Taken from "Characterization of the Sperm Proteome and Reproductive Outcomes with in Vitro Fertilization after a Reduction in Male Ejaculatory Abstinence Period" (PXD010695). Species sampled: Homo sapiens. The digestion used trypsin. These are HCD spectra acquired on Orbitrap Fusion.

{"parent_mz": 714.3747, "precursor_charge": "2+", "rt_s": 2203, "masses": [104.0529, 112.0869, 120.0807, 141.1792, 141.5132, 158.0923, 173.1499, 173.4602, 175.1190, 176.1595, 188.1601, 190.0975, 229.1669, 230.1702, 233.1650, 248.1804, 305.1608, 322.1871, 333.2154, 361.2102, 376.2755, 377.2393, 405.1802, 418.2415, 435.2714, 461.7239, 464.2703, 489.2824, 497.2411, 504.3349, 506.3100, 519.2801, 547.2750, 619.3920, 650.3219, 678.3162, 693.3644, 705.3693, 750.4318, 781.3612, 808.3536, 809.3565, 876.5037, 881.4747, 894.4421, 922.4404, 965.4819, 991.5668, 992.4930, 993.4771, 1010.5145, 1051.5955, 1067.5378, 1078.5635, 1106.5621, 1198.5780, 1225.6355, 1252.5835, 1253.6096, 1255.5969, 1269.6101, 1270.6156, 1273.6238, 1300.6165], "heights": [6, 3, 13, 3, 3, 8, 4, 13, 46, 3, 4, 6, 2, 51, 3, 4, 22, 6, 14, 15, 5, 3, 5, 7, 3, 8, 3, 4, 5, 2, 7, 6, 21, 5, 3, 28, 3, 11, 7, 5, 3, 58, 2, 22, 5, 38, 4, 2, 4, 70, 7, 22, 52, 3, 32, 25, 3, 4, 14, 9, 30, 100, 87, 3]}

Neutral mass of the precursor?
1426.735 Da, from (m/z − 1.00728) × 2.

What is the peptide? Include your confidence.
1. [TMT6plex]-MGEMMLALFR 99%

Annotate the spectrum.
- 993.4771: b7
- 809.3565: b5
- 1067.5378: y9
- 230.1702: cleaved tag
- 175.1190: y1
- 922.4404: b6
- 1106.5621: b8
- 678.3162: b4
- 881.4747: y7
- 305.1608: y2-NH3
- 547.2750: b3
- 361.2102: b1
- 333.2154: a1
- 120.0807: imm. F
- 705.3693: prec-H2O++
- 158.0923: y1-NH3
- 418.2415: y3-NH3
- 506.3100: y4
- 1010.5145: y8
- 750.4318: y6
- 322.1871: y2
- 519.2801: a3
- 104.0529: imm. M
- 781.3612: a5
- 619.3920: y5
- 894.4421: a6
- 965.4819: a7
- 489.2824: y4-NH3
- 112.0869: imm. R-NH3
- 1078.5635: a8
- 650.3219: a4
- 435.2714: y3

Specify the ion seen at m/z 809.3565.
m/z 809.3565 is labelled b5, which refers to the first 5 residues (MGEMM), charge 1+.

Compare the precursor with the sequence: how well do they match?
Theory gives m/z 714.3742; the error is then +0.8 ppm.

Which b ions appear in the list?
b1, b3, b4, b5, b6, b7 and b8.

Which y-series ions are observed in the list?
y1, y2, y3, y4, y5, y6, y7, y8 and y9.